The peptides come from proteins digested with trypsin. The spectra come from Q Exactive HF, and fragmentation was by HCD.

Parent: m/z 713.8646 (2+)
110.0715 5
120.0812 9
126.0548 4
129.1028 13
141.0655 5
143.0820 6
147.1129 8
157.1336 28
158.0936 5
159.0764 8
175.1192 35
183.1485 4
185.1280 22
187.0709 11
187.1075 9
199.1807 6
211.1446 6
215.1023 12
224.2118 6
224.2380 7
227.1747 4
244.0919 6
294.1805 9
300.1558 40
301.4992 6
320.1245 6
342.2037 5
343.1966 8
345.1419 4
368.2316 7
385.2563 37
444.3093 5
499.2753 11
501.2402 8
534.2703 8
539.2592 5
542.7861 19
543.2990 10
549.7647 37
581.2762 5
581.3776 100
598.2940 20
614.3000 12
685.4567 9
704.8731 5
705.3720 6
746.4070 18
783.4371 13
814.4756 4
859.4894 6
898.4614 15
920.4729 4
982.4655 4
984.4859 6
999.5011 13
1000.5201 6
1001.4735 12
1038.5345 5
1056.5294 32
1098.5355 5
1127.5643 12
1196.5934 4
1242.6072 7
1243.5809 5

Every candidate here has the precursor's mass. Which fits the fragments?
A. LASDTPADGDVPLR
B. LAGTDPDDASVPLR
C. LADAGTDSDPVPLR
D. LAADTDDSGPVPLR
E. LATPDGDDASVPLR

LADAGTDSDPVPLR, choice C.

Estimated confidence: 99%
Fragment assignments: 141.0655 (int(GT-H2O)) | 157.1336 (a2) | 158.0936 (y1-NH3) | 159.0764 (int(GT)) | 175.1192 (y1) | 183.1485 (int(PL-CO)) | 185.1280 (b2) | 187.0709 (int(AD)) | 211.1446 (int(PL)) | 244.0919 (int(DAG)) | 294.1805 (int(PVP)) | 300.1558 (b3) | 345.1419 (int(DAGT)) | 368.2316 (y3-NH3) | 385.2563 (y3) | 581.3776 (y5) | 783.4371 (y7) | 898.4614 (y8) | 999.5011 (y9) | 1038.5345 (y10-H2O) | 1056.5294 (y10) | 1127.5643 (y11) | 1242.6072 (y12)